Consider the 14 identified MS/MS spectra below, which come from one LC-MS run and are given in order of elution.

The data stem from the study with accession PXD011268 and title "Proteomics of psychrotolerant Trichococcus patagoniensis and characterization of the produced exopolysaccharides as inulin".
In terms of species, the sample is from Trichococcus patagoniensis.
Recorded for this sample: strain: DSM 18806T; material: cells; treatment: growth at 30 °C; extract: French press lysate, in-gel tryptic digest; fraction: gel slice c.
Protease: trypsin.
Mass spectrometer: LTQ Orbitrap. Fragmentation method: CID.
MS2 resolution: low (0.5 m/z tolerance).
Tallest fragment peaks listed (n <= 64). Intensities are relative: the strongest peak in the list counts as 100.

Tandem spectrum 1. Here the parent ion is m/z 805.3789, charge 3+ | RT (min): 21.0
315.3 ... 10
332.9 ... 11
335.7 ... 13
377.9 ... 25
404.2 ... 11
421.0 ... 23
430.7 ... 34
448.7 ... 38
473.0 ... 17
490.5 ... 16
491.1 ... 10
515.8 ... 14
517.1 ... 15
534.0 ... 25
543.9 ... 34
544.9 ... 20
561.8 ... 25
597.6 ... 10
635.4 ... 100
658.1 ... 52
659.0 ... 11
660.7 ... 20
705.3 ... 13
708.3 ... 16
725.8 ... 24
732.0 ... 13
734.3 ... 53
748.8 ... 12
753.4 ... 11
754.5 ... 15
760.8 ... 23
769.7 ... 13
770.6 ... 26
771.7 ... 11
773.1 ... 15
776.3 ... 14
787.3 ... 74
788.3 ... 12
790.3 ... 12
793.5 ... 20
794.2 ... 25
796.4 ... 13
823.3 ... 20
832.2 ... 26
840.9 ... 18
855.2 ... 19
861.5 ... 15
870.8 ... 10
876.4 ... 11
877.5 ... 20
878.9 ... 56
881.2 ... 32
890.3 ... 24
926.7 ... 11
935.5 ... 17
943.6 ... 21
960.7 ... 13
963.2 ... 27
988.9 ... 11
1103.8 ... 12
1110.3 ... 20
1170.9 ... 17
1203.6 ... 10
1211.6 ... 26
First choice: MKTLAIESSNQTM(+15.99)SAAVC(+57.02)ENGR
ID confidence: 90%
Alternatives: n/a
Formula: C95H164N30O37S3
Matched intensity: 38%
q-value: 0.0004
Precursor neutral mass: 2413.115 Da
Order not fixed by the main ion series: M1-A5, S8-Q11, C18-R22
Ion assignments: 635.4 (y5), 658.1 (b6), 659.0 (b6 isotope), 734.3 (y6), 769.7 (b14²⁺), 787.3 (b7), 788.3 (b7 isotope), 840.9 (b16²⁺), 876.4 (y8), 878.9 (y16²⁺), 890.3 (b17²⁺), 935.5 (y17²⁺), 963.2 (y9), 1110.3 (y10), 1203.6 (b11), 1211.6 (y11)

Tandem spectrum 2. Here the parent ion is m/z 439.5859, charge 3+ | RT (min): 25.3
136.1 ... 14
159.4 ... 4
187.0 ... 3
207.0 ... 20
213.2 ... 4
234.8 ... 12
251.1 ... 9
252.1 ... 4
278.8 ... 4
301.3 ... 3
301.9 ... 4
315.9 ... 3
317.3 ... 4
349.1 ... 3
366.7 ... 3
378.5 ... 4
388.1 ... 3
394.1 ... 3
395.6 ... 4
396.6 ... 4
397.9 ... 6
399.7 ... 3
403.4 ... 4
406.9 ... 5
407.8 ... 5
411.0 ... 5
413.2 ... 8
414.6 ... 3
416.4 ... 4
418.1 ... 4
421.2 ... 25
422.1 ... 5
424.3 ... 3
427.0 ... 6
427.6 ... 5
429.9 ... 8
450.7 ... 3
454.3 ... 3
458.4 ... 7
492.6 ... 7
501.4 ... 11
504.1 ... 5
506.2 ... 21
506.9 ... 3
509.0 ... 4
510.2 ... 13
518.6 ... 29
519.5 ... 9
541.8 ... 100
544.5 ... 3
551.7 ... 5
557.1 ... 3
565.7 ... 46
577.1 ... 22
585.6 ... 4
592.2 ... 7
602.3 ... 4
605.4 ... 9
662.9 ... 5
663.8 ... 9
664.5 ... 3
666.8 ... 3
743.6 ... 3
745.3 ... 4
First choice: DAETGKLTLLQK
ID confidence: 99%
Alternatives: n/a
Formula: C57H101N15O20
Matched intensity: 18%
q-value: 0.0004
Precursor neutral mass: 1315.736 Da
Order not fixed by the main ion series: D1-A2, E3-T8, L9-K12
Ion assignments: 187.0 (b2), 251.1 (y4²⁺), 413.2 (y7-H2O²⁺), 501.4 (y4), 565.7 (y10²⁺), 577.1 (b11-H2O²⁺)

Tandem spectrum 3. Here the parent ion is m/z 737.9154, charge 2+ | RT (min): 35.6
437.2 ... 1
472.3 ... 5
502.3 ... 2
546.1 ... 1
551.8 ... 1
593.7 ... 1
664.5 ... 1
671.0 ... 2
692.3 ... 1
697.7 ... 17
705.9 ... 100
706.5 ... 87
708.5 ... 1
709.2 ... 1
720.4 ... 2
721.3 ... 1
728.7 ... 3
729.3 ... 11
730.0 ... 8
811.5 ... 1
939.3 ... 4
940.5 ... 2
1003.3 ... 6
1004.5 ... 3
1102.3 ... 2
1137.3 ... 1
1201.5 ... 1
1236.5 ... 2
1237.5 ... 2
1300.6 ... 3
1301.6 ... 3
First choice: RVNM(+15.99)FPLEVVVR
ID confidence: 90%
Alternatives: n/a
Formula: C66H111N19O17S
Matched intensity: 8%
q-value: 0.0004
Precursor neutral mass: 1473.816 Da
Order not fixed by the main ion series: R1-E8, V10-R12
Ion assignments: 472.3 (y4), 728.7 (p-H2O²⁺), 1003.3 (b8), 1004.5 (b8 isotope), 1102.3 (b9), 1301.6 (y11-NH3)

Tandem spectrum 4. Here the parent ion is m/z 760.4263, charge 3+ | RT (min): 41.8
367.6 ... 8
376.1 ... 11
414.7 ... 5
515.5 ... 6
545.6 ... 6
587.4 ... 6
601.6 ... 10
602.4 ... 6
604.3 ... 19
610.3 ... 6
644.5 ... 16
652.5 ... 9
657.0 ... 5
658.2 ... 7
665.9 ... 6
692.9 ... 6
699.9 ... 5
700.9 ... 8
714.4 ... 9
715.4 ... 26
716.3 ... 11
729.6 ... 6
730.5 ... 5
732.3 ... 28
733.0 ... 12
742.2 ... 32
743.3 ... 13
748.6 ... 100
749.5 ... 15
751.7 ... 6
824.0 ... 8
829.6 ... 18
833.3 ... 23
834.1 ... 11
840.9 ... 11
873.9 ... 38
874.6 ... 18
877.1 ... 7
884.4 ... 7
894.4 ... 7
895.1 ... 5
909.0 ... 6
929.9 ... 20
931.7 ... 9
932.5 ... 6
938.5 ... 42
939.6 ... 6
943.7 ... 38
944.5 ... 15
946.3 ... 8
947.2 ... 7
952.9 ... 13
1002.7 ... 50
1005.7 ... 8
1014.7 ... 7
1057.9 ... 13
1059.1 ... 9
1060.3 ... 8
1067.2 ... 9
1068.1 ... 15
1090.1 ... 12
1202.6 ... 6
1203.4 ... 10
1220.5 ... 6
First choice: QFKETTDVTGLILTKLDGTAK
ID confidence: 99%
Alternatives: n/a
Formula: C101H171N25O34
Matched intensity: 37%
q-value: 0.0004
Precursor neutral mass: 2278.257 Da
Order not fixed by the main ion series: Q1-F2, T5-V8, T9-L11, L16-D17, G18-K21
Ion assignments: 376.1 (y4), 604.3 (y6), 665.9 (y13²⁺), 714.4 (y7-H2O), 732.3 (y7), 829.6 (b15-H2O²⁺), 833.3 (y8), 873.9 (y17²⁺), 938.5 (y18²⁺), 943.7 (b17-H2O²⁺), 946.3 (y9), 952.9 (b17²⁺), 1002.7 (y19²⁺), 1057.9 (b20-H2O²⁺), 1067.2 (b20²⁺ or y20-H2O²⁺), 1220.5 (b11)

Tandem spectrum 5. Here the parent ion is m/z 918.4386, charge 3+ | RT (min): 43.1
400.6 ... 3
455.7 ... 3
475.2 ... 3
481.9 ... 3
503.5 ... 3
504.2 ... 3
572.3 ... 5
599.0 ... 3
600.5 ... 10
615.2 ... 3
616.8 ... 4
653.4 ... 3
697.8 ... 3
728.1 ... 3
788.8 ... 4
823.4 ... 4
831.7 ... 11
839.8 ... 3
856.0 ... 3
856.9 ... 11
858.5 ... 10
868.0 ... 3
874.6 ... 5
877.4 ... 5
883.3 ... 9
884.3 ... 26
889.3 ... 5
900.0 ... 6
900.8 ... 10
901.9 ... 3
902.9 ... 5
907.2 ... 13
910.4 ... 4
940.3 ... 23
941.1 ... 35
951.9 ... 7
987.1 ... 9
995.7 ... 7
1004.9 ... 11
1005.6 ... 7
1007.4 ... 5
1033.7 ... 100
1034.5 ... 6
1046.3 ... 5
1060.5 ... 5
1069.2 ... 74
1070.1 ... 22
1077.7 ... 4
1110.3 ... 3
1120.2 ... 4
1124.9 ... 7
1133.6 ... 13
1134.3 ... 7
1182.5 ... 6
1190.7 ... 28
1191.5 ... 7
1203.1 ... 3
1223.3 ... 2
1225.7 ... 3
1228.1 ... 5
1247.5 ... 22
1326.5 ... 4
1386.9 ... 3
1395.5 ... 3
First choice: LFLNEAGELPDEVTEADEERYWK
ID confidence: 99%
Alternatives: n/a
Formula: C123H181N29O43
Matched intensity: 55%
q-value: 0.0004
Precursor neutral mass: 2752.294 Da
Order not fixed by the main ion series: L1-F2, P10-D11, E12-V13, E15-D17, E19-K23
Ion assignments: 600.5 (b11²⁺), 831.7 (y21³⁺), 884.3 (y14²⁺), 910.4 (y6), 940.3 (y15²⁺), 987.1 (b18²⁺), 1004.9 (y16²⁺), 1007.4 (y7-H2O), 1033.7 (y17²⁺), 1069.2 (y18²⁺), 1133.6 (y19²⁺), 1190.7 (y20²⁺), 1225.7 (y9), 1247.5 (y21²⁺), 1326.5 (y10)

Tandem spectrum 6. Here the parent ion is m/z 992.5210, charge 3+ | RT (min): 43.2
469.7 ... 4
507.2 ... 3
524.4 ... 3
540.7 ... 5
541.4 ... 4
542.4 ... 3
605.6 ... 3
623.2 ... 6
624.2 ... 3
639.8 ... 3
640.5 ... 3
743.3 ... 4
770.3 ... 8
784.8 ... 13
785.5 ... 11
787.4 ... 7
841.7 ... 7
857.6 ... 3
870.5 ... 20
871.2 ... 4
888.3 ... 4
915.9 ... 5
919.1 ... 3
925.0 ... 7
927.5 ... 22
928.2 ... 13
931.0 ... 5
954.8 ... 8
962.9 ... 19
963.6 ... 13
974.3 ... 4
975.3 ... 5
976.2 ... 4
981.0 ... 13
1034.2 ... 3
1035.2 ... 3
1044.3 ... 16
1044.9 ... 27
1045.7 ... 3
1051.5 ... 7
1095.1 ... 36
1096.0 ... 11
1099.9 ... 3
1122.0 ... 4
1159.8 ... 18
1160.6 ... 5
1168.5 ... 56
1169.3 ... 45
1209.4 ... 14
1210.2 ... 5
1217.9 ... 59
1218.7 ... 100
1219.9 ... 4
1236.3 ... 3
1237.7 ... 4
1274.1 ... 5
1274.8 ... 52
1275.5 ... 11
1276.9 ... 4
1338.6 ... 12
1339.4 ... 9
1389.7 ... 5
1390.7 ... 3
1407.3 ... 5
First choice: ANNQIVFTYANGNPNGSIEDIAGIINKK
ID confidence: 90%
Alternatives: n/a
Formula: C130H207N37O43
Matched intensity: 48%
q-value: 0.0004
Precursor neutral mass: 2974.541 Da
Order not fixed by the main ion series: A1-N3, N11-N13, P14-I24, I25-K28
Ion assignments: 541.4 (b5), 640.5 (b6), 784.8 (y15²⁺), 787.4 (b7), 870.5 (y17²⁺ or b8-H2O), 888.3 (b8), 927.5 (y18²⁺), 962.9 (y19²⁺), 1044.9 (y20²⁺), 1095.1 (y21²⁺), 1159.8 (y22-H2O²⁺), 1168.5 (y22²⁺), 1209.4 (y23-H2O²⁺), 1217.9 (y23²⁺), 1237.7 (b24²⁺), 1274.8 (y24²⁺), 1338.6 (y25²⁺), 1389.7 (b13-H2O)

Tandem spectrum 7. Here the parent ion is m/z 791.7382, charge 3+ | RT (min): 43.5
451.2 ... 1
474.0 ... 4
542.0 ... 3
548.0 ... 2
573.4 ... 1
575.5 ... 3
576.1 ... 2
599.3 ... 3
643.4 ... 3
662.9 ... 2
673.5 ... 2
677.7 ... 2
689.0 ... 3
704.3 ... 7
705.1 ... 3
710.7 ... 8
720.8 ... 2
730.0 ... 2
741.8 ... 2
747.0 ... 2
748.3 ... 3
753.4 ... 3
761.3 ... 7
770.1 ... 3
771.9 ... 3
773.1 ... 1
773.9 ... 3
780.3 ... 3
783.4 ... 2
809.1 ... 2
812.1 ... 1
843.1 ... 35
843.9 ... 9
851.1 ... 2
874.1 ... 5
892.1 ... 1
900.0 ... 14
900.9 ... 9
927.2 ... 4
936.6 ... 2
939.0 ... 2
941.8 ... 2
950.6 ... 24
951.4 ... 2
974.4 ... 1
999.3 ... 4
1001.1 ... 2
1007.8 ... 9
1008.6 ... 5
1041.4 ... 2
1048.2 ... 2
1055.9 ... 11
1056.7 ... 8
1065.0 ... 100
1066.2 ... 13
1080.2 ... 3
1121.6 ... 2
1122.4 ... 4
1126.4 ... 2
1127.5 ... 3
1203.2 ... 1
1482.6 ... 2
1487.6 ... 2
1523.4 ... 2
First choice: MINDTNPDFVWIGLGAPKQEK
ID confidence: 90%
Alternatives: n/a
Formula: C107H165N27O32S
Matched intensity: 57%
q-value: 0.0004
Precursor neutral mass: 2372.193 Da
Order not fixed by the main ion series: P7-F9, V10-I12, G13-K21
Ion assignments: 474.0 (b4), 689.0 (b6), 843.1 (y15²⁺), 900.0 (y16²⁺), 927.2 (y9), 950.6 (y17²⁺), 1007.8 (y18²⁺), 1048.2 (b9), 1055.9 (y19-H2O²⁺), 1056.7 (y19-NH3²⁺), 1065.0 (y19²⁺), 1121.6 (y20²⁺)

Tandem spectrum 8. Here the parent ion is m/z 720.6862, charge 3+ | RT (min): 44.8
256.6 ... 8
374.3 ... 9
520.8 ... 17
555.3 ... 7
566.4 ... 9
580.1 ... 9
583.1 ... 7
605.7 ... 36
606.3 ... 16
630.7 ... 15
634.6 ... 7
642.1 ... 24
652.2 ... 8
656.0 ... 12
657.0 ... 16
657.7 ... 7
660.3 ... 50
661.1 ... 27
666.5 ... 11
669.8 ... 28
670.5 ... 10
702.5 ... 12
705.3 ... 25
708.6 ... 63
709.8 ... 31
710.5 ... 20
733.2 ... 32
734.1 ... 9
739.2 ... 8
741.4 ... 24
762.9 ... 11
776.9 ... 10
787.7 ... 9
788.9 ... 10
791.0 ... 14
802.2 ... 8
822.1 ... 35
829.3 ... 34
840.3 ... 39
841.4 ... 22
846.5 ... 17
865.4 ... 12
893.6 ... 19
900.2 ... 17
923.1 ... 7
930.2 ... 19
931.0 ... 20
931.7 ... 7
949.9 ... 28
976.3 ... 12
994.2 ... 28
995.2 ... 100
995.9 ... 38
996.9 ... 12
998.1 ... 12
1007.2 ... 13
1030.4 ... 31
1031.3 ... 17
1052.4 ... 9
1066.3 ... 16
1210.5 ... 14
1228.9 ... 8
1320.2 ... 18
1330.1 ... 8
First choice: TAEMFEIQPNVALM(+15.99)SFSTK
ID confidence: 90%
Alternatives: n/a
Formula: C95H150N22O31S2
Matched intensity: 28%
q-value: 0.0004
Precursor neutral mass: 2159.037 Da
Order not fixed by the main ion series: M4-F5, E6-I7, P9-V11, L13-S15, F16-T18
Ion assignments: 580.1 (b5), 605.7 (y11²⁺), 630.7 (b11²⁺), 666.5 (b12²⁺), 669.8 (y12²⁺), 791.0 (y14²⁺), 822.1 (b7), 829.3 (y7), 840.3 (b15²⁺), 900.2 (y8), 930.2 (y16²⁺), 994.2 (y17²⁺), 1007.2 (b18²⁺), 1030.4 (y18²⁺), 1210.5 (y11)

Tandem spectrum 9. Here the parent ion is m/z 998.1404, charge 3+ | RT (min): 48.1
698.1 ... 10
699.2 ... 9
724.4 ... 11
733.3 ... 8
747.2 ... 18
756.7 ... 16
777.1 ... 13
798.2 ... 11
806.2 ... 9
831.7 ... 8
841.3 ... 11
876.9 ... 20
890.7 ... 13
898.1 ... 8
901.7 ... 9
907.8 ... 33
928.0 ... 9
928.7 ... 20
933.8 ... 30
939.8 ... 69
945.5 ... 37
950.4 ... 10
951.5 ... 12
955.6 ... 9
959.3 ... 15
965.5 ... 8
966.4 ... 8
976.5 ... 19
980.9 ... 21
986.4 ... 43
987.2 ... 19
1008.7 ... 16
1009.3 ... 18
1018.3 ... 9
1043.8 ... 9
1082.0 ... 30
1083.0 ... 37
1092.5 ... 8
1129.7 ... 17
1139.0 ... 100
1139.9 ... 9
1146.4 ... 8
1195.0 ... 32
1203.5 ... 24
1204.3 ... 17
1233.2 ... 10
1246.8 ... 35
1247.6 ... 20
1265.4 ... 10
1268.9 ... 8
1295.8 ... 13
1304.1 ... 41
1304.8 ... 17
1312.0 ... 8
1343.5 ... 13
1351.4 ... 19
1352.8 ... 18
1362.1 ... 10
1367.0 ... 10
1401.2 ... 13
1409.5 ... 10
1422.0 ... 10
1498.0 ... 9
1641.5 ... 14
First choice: SALNNSELM(+15.99)DC(+57.02)YNIFYIETSVVHTR
ID confidence: 99%
Alternatives: n/a
Formula: C129H198N34O44S2
Matched intensity: 37%
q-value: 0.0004
Precursor neutral mass: 2991.399 Da
Order not fixed by the main ion series: S1-A2, C11-N13, F15-T24
Ion assignments: 733.3 (y12²⁺), 831.7 (y20³⁺), 907.8 (y22³⁺), 945.5 (y23³⁺), 951.5 (y15²⁺), 959.3 (b9-NH3), 976.5 (b16²⁺ or b9), 1009.3 (y16²⁺), 1083.0 (y17²⁺), 1139.0 (y18²⁺), 1203.5 (y19²⁺), 1246.8 (y20²⁺), 1304.1 (y21²⁺), 1351.4 (y11), 1409.5 (b24²⁺), 1641.5 (b14)

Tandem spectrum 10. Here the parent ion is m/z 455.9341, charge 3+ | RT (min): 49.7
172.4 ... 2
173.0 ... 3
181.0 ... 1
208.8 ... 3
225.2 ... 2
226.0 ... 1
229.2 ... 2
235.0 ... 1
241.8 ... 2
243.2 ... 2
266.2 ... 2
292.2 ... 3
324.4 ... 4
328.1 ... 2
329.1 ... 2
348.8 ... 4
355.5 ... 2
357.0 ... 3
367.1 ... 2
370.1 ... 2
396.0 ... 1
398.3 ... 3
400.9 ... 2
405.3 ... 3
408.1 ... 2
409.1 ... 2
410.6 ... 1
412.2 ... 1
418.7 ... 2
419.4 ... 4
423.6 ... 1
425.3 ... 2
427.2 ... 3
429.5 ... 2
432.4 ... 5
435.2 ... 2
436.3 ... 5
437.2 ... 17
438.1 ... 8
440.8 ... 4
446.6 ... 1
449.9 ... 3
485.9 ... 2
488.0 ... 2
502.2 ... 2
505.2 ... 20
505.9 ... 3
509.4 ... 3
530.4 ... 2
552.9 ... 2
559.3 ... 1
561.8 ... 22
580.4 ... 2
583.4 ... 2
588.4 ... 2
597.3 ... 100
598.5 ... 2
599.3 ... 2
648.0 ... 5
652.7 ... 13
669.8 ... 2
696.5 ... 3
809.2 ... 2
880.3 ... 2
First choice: ATAIEALLTHLGR
ID confidence: 99%
Alternatives: n/a
Formula: C60H104N18O18
Matched intensity: 55%
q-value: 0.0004
Precursor neutral mass: 1364.780 Da
Order not fixed by the main ion series: H10-R13
Ion assignments: 173.0 (b2), 241.8 (y4²⁺), 292.2 (y5²⁺), 328.1 (y3-NH3), 348.8 (y6²⁺), 405.3 (y7²⁺), 440.8 (y8²⁺), 505.2 (y9²⁺), 561.8 (y10²⁺), 583.4 (y5), 597.3 (y11²⁺), 648.0 (y12²⁺), 696.5 (y6)

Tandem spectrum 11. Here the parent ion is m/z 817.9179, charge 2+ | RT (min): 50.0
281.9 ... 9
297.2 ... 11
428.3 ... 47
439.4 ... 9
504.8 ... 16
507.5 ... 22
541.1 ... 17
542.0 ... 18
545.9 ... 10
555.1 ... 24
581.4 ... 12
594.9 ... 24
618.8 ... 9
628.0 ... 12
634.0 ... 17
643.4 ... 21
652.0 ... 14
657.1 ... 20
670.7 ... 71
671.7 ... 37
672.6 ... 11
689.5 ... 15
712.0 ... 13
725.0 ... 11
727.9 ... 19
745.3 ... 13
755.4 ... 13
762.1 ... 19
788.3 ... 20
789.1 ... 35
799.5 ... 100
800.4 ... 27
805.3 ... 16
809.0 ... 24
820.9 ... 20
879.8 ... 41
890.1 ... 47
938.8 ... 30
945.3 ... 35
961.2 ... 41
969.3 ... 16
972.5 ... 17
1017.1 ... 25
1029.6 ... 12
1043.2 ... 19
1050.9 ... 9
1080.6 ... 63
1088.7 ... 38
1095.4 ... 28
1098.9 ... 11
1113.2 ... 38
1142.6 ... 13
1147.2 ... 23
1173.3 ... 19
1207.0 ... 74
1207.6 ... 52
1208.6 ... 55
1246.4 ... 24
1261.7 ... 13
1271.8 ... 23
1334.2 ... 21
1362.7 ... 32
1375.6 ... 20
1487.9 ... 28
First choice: MQNGGWAFAMIPAIK
ID confidence: 99%
Alternatives: n/a
Formula: C75H115N19O18S2
Matched intensity: 20%
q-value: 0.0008
Precursor neutral mass: 1633.821 Da
Order not fixed by the main ion series: M1-N3, G4-W6, F8-M10, P12-K15
Ion assignments: 428.3 (y4), 541.1 (y5), 657.1 (b6-NH3), 745.3 (b7), 809.0 (p-H2O²⁺), 890.1 (y8), 945.3 (b9-H2O), 961.2 (y9), 1207.6 (b11), 1261.7 (y12), 1375.6 (y13 or b13)

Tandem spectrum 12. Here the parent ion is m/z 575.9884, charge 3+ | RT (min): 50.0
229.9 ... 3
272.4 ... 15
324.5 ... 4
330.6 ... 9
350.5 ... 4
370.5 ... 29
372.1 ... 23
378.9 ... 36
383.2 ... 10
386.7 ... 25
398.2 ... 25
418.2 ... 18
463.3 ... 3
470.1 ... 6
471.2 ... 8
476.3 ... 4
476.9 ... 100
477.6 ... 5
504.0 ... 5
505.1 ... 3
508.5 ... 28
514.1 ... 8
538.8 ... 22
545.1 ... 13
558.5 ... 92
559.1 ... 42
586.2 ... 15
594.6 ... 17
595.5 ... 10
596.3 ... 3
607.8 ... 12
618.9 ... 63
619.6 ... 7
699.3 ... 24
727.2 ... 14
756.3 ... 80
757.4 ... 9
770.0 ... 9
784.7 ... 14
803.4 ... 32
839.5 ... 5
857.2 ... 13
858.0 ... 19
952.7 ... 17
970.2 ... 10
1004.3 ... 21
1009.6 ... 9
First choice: IMNINLGTLPIGQWR
ID confidence: 90%
Alternatives: n/a
Formula: C78H128N22O20S
Matched intensity: 37%
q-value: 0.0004
Precursor neutral mass: 1724.943 Da
Order not fixed by the main ion series: I1-N5, G7-T8, L9-R15
Ion assignments: 378.9 (b7²⁺ or y6²⁺), 471.2 (y3-H2O), 476.9 (b9-H2O²⁺ or y8-H2O²⁺), 514.1 (y9²⁺), 586.2 (b5), 618.9 (y11-H2O²⁺ or b12²⁺), 699.3 (b6), 756.3 (y6 or b7), 857.2 (b8)

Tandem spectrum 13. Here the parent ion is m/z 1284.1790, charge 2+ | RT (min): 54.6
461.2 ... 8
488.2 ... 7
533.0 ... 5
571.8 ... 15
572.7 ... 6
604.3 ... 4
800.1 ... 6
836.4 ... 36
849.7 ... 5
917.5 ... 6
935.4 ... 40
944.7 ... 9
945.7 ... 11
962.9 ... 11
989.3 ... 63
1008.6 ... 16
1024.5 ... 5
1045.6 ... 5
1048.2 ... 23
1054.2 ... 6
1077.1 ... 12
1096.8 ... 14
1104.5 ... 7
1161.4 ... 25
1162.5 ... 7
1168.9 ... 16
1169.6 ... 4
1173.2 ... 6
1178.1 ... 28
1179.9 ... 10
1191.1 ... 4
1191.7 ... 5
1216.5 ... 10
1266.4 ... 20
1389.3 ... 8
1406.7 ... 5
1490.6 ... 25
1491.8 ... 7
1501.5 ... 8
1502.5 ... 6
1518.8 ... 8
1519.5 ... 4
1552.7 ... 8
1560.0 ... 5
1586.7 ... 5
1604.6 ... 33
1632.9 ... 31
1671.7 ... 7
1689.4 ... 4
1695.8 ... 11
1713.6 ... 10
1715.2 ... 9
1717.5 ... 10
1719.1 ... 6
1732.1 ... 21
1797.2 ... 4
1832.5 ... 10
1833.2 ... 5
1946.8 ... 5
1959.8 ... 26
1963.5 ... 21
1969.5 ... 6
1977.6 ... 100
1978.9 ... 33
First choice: VLFTEPYLNNSQIIVTMADSAIK
ID confidence: 99%
Alternatives: n/a
Formula: C116H187N27O36S
Matched intensity: 62%
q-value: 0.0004
Precursor neutral mass: 2566.343 Da
Order not fixed by the main ion series: V1-L2, P6-Y7, N10-Q12, T16-M17, D19-K23
Ion assignments: 461.2 (b4), 533.0 (y5), 604.3 (y6), 836.4 (y8), 935.4 (y9), 989.3 (y18²⁺), 1048.2 (y10), 1077.1 (b9), 1104.5 (y20²⁺), 1161.4 (y11), 1162.5 (y11 isotope), 1168.9 (y21-H2O²⁺), 1173.2 (b10-H2O), 1178.1 (y21²⁺), 1389.3 (b12-NH3), 1406.7 (b12), 1490.6 (y14), 1501.5 (b13-H2O), 1519.5 (b13), 1586.7 (y15-H2O), 1604.6 (y15), 1632.9 (b14), 1713.6 (b15-H2O), 1717.5 (y16), 1946.8 (b17-NH3), 1959.8 (y18-H2O), 1977.6 (y18)

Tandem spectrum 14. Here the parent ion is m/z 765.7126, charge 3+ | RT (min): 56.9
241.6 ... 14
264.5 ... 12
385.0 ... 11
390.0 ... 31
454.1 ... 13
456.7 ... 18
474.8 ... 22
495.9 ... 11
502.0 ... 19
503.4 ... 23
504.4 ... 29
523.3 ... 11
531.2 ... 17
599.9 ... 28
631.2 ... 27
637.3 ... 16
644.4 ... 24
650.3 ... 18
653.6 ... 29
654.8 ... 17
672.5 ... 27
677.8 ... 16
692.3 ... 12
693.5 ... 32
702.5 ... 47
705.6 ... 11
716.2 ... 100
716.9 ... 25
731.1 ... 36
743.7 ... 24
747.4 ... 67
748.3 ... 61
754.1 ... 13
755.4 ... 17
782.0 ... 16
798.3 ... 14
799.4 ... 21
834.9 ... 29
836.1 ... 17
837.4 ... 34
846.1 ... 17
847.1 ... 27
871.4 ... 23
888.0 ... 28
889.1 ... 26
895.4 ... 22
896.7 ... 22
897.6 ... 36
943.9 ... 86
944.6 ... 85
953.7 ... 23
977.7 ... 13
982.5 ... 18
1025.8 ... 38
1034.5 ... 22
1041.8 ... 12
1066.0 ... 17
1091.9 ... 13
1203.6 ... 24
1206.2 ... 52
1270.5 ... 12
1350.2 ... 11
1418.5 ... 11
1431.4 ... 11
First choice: VQIDTPEEYMGSVIETISQR
ID confidence: 99%
Alternatives: n/a
Formula: C98H159N25O36S
Matched intensity: 20%
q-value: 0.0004
Precursor neutral mass: 2294.116 Da
Order not fixed by the main ion series: V1-Q2, I3-E8, Y9-I14, E15-T16, S18-R20
Ion assignments: 390.0 (y3), 503.4 (y4), 637.3 (b6-NH3), 692.3 (y12²⁺), 755.4 (a7), 782.0 (b14²⁺), 837.4 (b15-H2O²⁺), 888.0 (b16-H2O²⁺), 895.4 (b8-NH3), 944.6 (b17-H2O²⁺), 953.7 (b17²⁺), 1034.5 (y18²⁺)